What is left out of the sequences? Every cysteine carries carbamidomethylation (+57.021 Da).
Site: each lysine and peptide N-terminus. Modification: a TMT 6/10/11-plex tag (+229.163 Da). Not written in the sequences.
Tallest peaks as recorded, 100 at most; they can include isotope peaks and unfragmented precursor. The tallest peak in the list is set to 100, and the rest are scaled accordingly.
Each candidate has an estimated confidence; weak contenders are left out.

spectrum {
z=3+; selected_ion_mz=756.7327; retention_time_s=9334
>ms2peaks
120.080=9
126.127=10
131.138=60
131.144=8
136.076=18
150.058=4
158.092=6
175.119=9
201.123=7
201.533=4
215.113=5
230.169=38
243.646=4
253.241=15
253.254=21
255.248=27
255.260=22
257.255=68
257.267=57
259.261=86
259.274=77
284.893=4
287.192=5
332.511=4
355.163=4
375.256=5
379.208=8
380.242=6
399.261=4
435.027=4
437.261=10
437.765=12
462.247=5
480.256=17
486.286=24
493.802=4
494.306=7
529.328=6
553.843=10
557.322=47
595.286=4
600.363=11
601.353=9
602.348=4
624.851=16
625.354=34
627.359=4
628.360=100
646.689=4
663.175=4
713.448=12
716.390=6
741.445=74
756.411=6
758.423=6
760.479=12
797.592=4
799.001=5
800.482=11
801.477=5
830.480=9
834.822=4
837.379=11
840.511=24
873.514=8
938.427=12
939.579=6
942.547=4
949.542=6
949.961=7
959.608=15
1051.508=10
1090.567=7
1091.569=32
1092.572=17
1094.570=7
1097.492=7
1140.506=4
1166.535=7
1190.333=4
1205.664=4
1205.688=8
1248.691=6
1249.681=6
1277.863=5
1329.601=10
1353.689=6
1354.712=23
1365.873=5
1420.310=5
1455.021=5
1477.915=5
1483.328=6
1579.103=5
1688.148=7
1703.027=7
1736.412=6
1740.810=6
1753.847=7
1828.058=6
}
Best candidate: GAQAAIVVYDITNQDTFGR
Confidence: 0.99
Elemental formula: C97[13C]4H159N26[15N]O32; Theoretical neutral mass: 2267.1749 Da; Matched intensity: 39%; Bond coverage: 15 of 18; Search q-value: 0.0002; Organism: Mytilus galloprovincialis; Measured neutral mass: 2267.176 Da
Fragment ions:
* 120.080 = imm F
* 126.127 = tag reporter
* 131.138 = tag reporter
* 131.144 = tag reporter
* 136.076 = imm Y
* 158.092 = y1-NH3
* 175.119 = y1
* 215.113 = y2-NH3
* 230.169 = cleaved tag
* 287.192 = b1
* 379.208 = y3
* 462.247 = y4-H2O
* 480.256 = y4
* 486.286 = b3
* 529.328 = a4
* 557.322 = b4
* 595.286 = y5
* 600.363 = a5
* 628.360 = b5
* 713.448 = a6
* 741.445 = b6
* 837.379 = y7
* 840.511 = b7
* 938.427 = y8
* 939.579 = b8
* 1051.508 = y9
* 1166.535 = y10
* 1329.601 = y11

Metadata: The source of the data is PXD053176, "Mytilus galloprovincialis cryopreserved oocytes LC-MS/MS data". Sample source (organism): Mytilus galloprovincialis. Conditions of this sample: material: oocytes; multiplexed conditions: seawater control, DMSO 1.5 M, ethylene glycol 1.5 M, each cryoprotectant with flash freezing or monitored slow freezing; fraction: 5. The digestion used trypsin. Source instrument: LTQ Orbitrap Elite.